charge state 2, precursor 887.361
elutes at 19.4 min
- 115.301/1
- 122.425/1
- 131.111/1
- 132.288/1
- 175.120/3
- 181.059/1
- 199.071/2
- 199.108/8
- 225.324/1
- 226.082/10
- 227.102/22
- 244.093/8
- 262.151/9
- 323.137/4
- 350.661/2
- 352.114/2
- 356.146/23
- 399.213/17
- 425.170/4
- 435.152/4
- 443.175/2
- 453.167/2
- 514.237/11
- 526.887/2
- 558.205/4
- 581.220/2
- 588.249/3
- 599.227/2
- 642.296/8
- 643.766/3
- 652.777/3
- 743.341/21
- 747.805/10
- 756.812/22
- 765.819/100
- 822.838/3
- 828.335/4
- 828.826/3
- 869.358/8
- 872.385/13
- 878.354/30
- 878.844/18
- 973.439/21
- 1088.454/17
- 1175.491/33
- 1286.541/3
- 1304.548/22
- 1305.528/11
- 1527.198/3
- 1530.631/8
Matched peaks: 175.120 y1, 262.151 y2, 399.213 y3, 514.237 y4, 642.296 y5, 743.341 y6, 872.385 y7, 973.439 y8, 1088.454 y9, 1175.491 y10, 588.249 y10++, 1304.548 y11, 652.777 y11++, 1530.631 y13, 765.819 y13++, 822.838 y14++, 244.093 b2, 599.227 b5, 1286.541 y11-H2O, 643.766 y11-H2O++, 756.812 y13-H2O++, 226.082 b2-H2O, 323.137 b3-H2O, 453.167 b4-NH3, 581.220 b5-H2O, 878.354 prec-H2O++, 878.844 prec-NH3++, 199.108 int PE-CO, 227.102 int PE, 356.146 int PEE, 443.175 int PEES, 558.205 int PEESD
Call: ENPEESDTETQDHSR, almost certain, 99%
Modifications: none
Formula: C68H104N22O34
Explained intensity: 88%
From protein: Oxysterol-binding protein-related protein 5 (OSBPL5, Q9H0X9)
Residues: 307-321

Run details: Organism: Homo sapiens. The proteins were cleaved with trypsin. Fragment ions were generated by HCD.